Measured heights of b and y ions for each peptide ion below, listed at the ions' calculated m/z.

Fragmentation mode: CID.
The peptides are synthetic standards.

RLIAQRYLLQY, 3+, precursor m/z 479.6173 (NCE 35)
182.081 16 y1
291.690 2 b5(2+)
310.140 3 y2
369.740 2 b6(2+)
423.224 3 y3
451.272 2 b7(2+)
507.814 15 b8(2+)
564.356 24 b9(2+)
628.385 100 b10(2+)

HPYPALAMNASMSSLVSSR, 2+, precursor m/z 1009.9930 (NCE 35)
349.183 4 y3
398.182 2 b3
448.251 2 y4
561.336 1 y5
648.367 4 y6
735.400 5 y7
750.393 2 b7
786.371 4 b15(2+)
811.405 18 y16(2+)
866.440 3 y8
879.421 3 b17(2+)
881.434 2 b8
892.937 100 y17(2+)
941.464 43 y18(2+)
953.472 8 y9
1024.509 4 y10
1138.552 8 y11
1269.593 10 y12
1340.630 10 y13
1453.714 3 y14
1524.751 1 y15
1621.804 86 y16
1757.835 2 b17
1784.867 30 y17
1844.867 1 b18

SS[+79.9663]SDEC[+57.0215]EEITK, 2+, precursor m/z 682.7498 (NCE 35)
248.160 52 y2
255.038 11 b2
310.169 4 y5(2+)
342.070 5 b3
361.245 42 y3
454.705 2 y7(2+)
457.097 11 b4
490.287 50 y4
512.219 8 y8(2+)
555.735 20 y9(2+)
586.139 27 b5
619.330 57 y5
639.234 19 y10(2+)
746.170 6 b6
779.360 100 y6
875.212 10 b7
908.403 37 y7
1004.255 7 b8
1023.430 32 y8
1110.462 26 y9
1117.339 14 b9
1218.387 10 b10

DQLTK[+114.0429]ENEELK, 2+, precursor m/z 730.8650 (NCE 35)
244.093 30 b2
260.197 11 y2
357.177 20 b3
389.239 13 y3
458.225 19 b4
472.228 2 b7(2+)
502.256 4 y7(2+)
518.282 9 y4
536.749 1 b8(2+)
552.780 22 y8(2+)
601.270 8 b9(2+)
609.322 85 y9(2+)
632.325 34 y5
673.352 100 y10(2+)
700.362 20 b5
761.368 67 y6
829.405 9 b6
943.448 5 b7
1003.505 54 y7
1072.491 7 b8
1104.553 76 y8
1201.533 12 b9
1217.637 33 y9
1314.617 20 b10

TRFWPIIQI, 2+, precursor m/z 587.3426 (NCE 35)
258.156 3 b2
260.160 13 y2
373.245 10 y3
401.224 2 b6(2+)
405.224 4 b3
457.766 20 b7(2+)
521.795 100 b8(2+)
591.304 1 b4
801.441 19 b6
914.525 38 b7
916.529 3 y7
1042.583 6 b8

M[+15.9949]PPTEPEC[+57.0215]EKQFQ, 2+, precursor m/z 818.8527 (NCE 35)
294.145 20 y2
420.189 2 y6(2+)
422.203 5 y3
443.196 9 b4
533.237 5 y8(2+)
550.298 17 y4
572.238 56 b5
597.758 2 y9(2+)
608.255 4 b10(2+)
648.282 3 y10(2+)
669.291 3 b6
672.284 18 b11(2+)
679.341 13 y5
696.809 94 y11(2+)
745.335 75 y12(2+)
798.334 15 b7
839.372 8 y6
958.365 4 b8
968.414 1 y7
1065.467 100 y8
1087.407 14 b9
1194.510 15 y9
1215.502 18 b10
1295.557 1 y10
1343.561 8 b11
1392.610 17 y11
1489.663 2 y12
1490.629 7 b12

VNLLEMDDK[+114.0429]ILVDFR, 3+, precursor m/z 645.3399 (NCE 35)
214.119 15 b2
268.645 8 y4(2+)
322.187 65 y2
325.187 7 y5(2+)
327.203 19 b3
381.729 4 y6(2+)
437.214 36 y3
440.287 11 b4
502.798 8 y7(2+)
536.283 81 y4
560.311 8 y8(2+)
569.329 16 b5
586.784 20 b9(2+)
617.825 24 y9(2+)
649.367 6 y5
683.345 26 y10(2+)
699.869 20 b11(2+)
700.370 37 b6
747.867 34 y11(2+)
749.403 11 b12(2+)
762.451 15 y6
804.409 50 y12(2+)
806.916 11 b13(2+)
815.397 5 b7
860.951 100 y13(2+)
880.450 6 b14(2+)
917.972 19 y14(2+)
930.424 5 b8
1004.589 2 y7
1119.616 1 y8
1172.562 6 b9
1285.646 7 b10

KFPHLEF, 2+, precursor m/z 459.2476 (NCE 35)
166.086 13 y1
255.645 2 b4(2+)
276.171 10 b2
295.129 4 y2
312.187 5 b5(2+)
373.223 2 b3
376.708 100 b6(2+)
408.213 6 y3
510.282 15 b4
545.272 8 y4
623.366 17 b5
642.325 33 y5
752.409 12 b6
789.393 15 y6

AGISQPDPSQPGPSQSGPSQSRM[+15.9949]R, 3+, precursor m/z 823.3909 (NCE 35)
329.182 1 b4
439.219 3 y7(2+)
457.241 6 b5
669.320 2 b7
744.355 14 y14(2+)
780.378 1 y6
900.426 34 y17(2+)
957.940 2 y18(2+)
981.464 2 b10
1006.466 100 y19(2+)
1070.495 3 y20(2+)
1114.011 6 y21(2+)

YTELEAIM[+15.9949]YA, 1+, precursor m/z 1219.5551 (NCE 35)
400.154 3 y3
507.245 4 b4
513.238 4 y4
584.275 7 y5
636.288 6 b5
707.325 24 b6
713.317 4 y6
820.409 42 b7
826.401 6 y7
955.444 2 y8
967.444 54 b8
1130.507 100 b9

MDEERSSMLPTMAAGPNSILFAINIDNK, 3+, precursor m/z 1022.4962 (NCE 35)
374.650 3 b6(2+)
376.183 13 y3
418.166 2 b7(2+)
489.267 9 y4
524.295 1 y9(2+)
540.228 3 b9(2+)
580.837 1 y10(2+)
588.755 1 b10(2+)
603.310 56 y5
624.353 2 y11(2+)
639.279 4 b11(2+)
661.261 4 b5
681.375 4 y12(2+)
704.799 7 b12(2+)
716.394 40 y6
729.901 36 y13(2+)
740.317 27 b13(2+)
748.293 7 b6
758.412 19 y14(2+)
775.836 22 b14(2+)
787.431 49 y7
793.930 18 y15(2+)
804.347 17 b15(2+)
829.449 8 y16(2+)
835.325 7 b7
852.873 2 b16(2+)
894.969 6 y17(2+)
909.895 7 b17(2+)
934.499 62 y8
945.493 4 y18(2+)
953.411 23 b18(2+)
966.366 25 b8
994.019 100 y19(2+)
1009.953 26 b19(2+)
1047.583 68 y9
1050.562 20 y20(2+)
1066.495 26 b20(2+)
1079.450 89 b9
1116.082 4 y21(2+)
1140.029 10 b21(2+)
1159.598 7 y22(2+)
1160.667 21 y10
1175.547 49 b22(2+)
1176.502 25 b10
1232.089 72 b23(2+)
1247.699 13 y11
1277.550 10 b11
1281.164 4 y24(2+)
1289.111 12 b24(2+)
1345.686 41 y25(2+)
1361.742 4 y12
1403.166 13 b26(2+)
1408.591 10 b12
1410.207 3 y26(2+)
1458.795 26 y13
1460.188 28 b27(2+)
1467.720 2 y27(2+)
1479.628 13 b13
1515.817 37 y14
1550.665 20 b14
1586.854 15 y15
1607.686 19 b15
1657.891 7 y16
1704.739 1 b16

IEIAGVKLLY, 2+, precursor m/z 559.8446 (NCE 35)
182.081 33 y1
243.134 60 b2
295.165 13 y2
356.218 29 b3
382.239 2 y7(2+)
408.249 3 y3
412.766 4 b8(2+)
427.255 24 b4
438.781 14 y8(2+)
469.308 18 b9(2+)
484.277 6 b5
503.303 1 y9(2+)
536.344 39 y4
583.345 30 b6
635.413 10 y5
692.434 64 y6
711.440 5 b7
763.471 50 y7
824.524 24 b8
876.555 73 y8
937.608 100 b9
1005.598 2 y9